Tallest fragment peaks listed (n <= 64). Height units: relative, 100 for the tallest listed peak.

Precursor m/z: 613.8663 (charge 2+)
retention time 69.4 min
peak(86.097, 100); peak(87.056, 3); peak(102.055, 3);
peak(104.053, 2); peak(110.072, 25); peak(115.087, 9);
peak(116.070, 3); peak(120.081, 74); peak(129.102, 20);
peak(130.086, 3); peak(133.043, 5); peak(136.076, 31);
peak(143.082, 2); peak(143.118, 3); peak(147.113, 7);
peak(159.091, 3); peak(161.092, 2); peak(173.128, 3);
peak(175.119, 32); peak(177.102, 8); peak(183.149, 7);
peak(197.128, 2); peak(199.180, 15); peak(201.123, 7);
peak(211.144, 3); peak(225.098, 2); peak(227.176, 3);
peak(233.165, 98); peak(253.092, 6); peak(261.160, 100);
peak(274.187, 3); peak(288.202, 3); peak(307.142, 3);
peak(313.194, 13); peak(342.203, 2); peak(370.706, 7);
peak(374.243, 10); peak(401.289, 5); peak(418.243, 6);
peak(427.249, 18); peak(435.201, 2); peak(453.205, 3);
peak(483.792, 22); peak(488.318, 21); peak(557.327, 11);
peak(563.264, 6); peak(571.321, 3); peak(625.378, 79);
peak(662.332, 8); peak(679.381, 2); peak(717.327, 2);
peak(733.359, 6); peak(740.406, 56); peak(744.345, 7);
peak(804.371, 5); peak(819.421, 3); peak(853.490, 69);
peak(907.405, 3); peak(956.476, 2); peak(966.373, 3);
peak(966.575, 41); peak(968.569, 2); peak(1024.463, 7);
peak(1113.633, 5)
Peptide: LFIIDHSILR (very strong, 99%)
Mods: none | Theoretical neutral mass: 1225.7183 Da | Error: -0.2 ppm | Bond coverage: 9 of 9 | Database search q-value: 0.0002 | Neutral mass: 1225.718 Da | Order not fixed by the main ion series: none
Fragment annotation: 175.119 -> y(1) +R, 288.202 -> y(2) +L, 401.289 -> y(3) +I, 488.318 -> y(4) +S, 625.378 -> y(5) +H, 313.194 -> y(5) 2+, 740.406 -> y(6) +D, 370.706 -> y(6) 2+, 853.490 -> y(7) +I, 427.249 -> y(7) 2+, 966.575 -> y(8) +I, 483.792 -> y(8) 2+, 1113.633 -> y(9) +F, 557.327 -> y(9) 2+, 261.160 -> b(2) +LF, 374.243 -> b(3) +I, 418.243 -> y(7)-H2O 2+, 233.165 -> a(2), 173.128 -> internal SI-CO, 199.180 -> internal II-CO, 201.123 -> internal SI, 225.098 -> internal HS, 227.176 -> internal II, 253.092 -> internal DH, 342.203 -> internal IID, 86.097 -> imm L/I, 110.072 -> imm H, 120.081 -> imm F

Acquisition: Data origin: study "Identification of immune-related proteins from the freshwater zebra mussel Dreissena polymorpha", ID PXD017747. The sample under study is from Dreissena polymorpha. The proteins had been digested by trypsin. Tandem mass spectra were obtained on Q Exactive HF.